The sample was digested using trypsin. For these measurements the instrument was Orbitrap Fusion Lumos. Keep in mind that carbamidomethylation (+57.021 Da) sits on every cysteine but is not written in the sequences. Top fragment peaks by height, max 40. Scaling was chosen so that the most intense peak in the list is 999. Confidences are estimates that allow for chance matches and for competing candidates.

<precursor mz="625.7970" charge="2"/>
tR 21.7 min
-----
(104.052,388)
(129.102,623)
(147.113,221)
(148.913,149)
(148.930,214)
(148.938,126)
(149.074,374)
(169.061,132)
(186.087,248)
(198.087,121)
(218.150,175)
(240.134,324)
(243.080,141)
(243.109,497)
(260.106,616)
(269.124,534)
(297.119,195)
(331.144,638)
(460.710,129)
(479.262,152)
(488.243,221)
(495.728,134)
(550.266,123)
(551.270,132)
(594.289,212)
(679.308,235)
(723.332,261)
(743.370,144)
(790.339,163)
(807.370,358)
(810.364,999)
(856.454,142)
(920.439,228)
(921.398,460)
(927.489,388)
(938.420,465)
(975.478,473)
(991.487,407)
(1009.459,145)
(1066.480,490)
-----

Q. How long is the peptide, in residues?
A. Peptide length = 10 residues.

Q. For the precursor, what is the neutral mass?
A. Taking the proton mass 1.00728 off the m/z and then multiplying by 2 gives 1249.579 Da.

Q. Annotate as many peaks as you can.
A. {"147.11": "y1 +K", "550.27": "y4 +M[+15.9949]QQ", "679.31": "y5 +E", "807.37": "y6 +Q", "991.49": "y8 +AI", "260.11": "b2 +MQ", "331.14": "b3 +A", "129.10": "y1-H2O", "743.37": "y6-CH4SO", "790.34": "y6-NH3", "856.45": "y7-CH4SO", "927.49": "y8-CH4SO", "551.27": "y9-H2O 2+", "243.08": "b2-NH3", "104.05": "M immonium"}

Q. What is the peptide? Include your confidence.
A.
1) MQAIQEM[+15.9949]QQK, very high
Apparently also in the isolation window: ANGAQSEDNFAK (2+, m/z 626.28): b2 186.09, y2 218.15, b3 243.11, y4 479.26, y5 594.29, y6 723.33, y7 810.36, y8 938.42, y9 1009.46, y10 1066.48